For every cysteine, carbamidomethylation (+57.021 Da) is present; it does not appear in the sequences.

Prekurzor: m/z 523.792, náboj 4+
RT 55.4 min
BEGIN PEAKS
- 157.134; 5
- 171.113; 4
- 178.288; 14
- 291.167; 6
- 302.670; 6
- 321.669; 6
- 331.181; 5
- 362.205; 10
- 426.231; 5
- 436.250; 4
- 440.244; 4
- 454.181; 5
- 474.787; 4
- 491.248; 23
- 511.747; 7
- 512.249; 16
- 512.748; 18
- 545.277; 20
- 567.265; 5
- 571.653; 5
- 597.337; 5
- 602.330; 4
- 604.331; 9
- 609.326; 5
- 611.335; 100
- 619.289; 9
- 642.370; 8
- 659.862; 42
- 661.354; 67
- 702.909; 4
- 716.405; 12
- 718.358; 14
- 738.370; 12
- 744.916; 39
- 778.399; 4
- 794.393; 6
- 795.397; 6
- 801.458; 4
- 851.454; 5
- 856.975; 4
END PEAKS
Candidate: RVIESLIHSGEPLGLEAGSK (prob. 90%)
Modifications: none | Elemental formula: C91H154N26O30 | Monoisotopic mass: 2091.1324 Da | Intensity explained: 65% | Backbone bonds with an ion: 8 of 19 | Protein match: Biosynthetic arginine decarboxylase (speA, Q8XCX9) | Position in protein: 133-152 | Measured neutral mass: 2091.139 Da | Order taken from the database: R1-H8, S9-E11, G18-K20
Peaks accounted for: 611.335 (b11^2), 661.354 (y7), 659.862 (b12^2), 744.916 (b14^2), 491.248 (y5), 716.405 (b13^2), 362.205 (y4), 604.331 (y6), 302.670 (y6^2), 291.167 (y3), 331.181 (y7^2), 801.458 (b15^2), 171.113 (int. LG), 474.787 (b8^2), 440.244 (b12^3), 856.975 (b16-H2O^2), 436.250 (y9^2), 602.330 (b11-H2O^2)

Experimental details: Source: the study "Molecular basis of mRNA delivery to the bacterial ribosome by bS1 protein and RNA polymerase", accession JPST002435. The sample analysed here came from Escherichia coli. Sample conditions: fraction: peptide SEC fraction 9. Enzyme: trypsin. The instrument in this experiment was Orbitrap Fusion Lumos; ions were fragmented by HCD.